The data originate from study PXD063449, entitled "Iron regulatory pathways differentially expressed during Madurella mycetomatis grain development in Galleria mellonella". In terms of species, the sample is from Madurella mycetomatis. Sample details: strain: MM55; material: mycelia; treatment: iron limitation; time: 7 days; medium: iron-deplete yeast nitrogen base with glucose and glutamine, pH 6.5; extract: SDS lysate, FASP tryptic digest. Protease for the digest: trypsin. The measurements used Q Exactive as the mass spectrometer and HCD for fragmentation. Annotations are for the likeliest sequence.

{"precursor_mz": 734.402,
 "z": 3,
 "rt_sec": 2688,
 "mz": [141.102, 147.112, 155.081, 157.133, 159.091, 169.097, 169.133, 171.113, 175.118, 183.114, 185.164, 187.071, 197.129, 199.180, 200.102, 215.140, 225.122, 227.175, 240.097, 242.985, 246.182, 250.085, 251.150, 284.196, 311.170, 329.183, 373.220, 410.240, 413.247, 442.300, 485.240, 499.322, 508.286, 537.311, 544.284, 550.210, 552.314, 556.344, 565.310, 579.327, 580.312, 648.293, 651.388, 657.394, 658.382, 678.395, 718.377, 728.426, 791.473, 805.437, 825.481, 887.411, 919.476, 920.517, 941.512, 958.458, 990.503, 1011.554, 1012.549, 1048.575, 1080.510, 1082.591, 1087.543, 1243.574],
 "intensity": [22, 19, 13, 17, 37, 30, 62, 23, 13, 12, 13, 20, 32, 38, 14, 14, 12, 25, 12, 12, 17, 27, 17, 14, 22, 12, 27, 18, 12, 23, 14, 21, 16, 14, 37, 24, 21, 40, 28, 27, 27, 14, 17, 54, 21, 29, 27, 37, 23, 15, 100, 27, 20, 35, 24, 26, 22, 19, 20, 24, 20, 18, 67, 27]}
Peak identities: 147.112: y1, 246.182: y2, 442.300: y4, 499.322: y5, 556.344: y6, 657.394: y7, 728.426: y8, 825.481: y9, 413.247: y9(2+), 1011.554: y11, 1082.591: y12, 171.113: b2, 329.183: b4, 565.310: b6, 678.395: b7, 791.473: b8, 920.517: b9, 1048.575: b10, 311.170: b4-H2O, 410.240: b5-H2O, 537.311: a6, 200.102: int(AAG), 1012.549: y11 13C
Leading candidate: VAGTVHLLEQAAGEPATGGPVVK (99%)
Elemental formula: C97H161N27O31
Theoretical neutral mass: 2200.1852 Da
Matched intensity: 39%
Protein's organism: Madurella mycetomatis
Termini: one end was not made by the enzyme